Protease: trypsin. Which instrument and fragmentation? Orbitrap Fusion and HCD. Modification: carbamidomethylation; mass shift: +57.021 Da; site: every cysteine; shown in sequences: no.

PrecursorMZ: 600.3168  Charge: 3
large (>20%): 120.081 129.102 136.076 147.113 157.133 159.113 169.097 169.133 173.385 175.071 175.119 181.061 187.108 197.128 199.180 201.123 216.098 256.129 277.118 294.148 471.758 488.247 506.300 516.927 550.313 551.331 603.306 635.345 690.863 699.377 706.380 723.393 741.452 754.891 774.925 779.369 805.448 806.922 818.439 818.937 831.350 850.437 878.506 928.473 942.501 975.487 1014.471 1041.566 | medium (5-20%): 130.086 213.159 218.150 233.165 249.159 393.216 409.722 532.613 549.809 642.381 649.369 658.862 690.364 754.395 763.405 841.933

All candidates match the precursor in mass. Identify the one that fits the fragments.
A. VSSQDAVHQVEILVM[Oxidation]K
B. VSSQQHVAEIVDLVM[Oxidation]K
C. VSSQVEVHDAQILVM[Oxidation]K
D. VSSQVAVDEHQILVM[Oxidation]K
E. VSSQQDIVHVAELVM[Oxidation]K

Result: E, VSSQQDIVHVAELVM[Oxidation]K. The counts of b and y ions that match are 9 for A, 10 for B, 9 for C, 9 for D and 15 for E.

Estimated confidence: 99%
Peak identities: 850.44: y15^2+ | 159.11: a2 | 187.11: b2 | 806.92: y14^2+ | 818.94: y15-64^2+ iso1 | 294.15: y2 | 129.10: y1-18 | 774.93: y14-64^2+ | 699.38: y12^2+ | 818.44: y15-64^2+ | 706.38: y6 | 942.50: y8 | 147.11: y1 | 690.86: y12-17^2+ | 754.89: y13-17^2+ | 805.45: y7 | 216.10: internal SQ | 635.35: y5 | 1041.57: y9 | 256.13: b3-18 | 878.51: y8-64 | 506.30: y4 | 471.76: y8^2+ | 277.12: y2-17 | 169.10: b2-18 | 741.45: y7-64 | 175.07: internal SS | 642.38: y6-64 | 690.36: y12-18^2+ | 393.22: y3 | 763.41: y13^2+ | 213.16: internal IV | 130.09: y1-17 | 754.40: y13-18^2+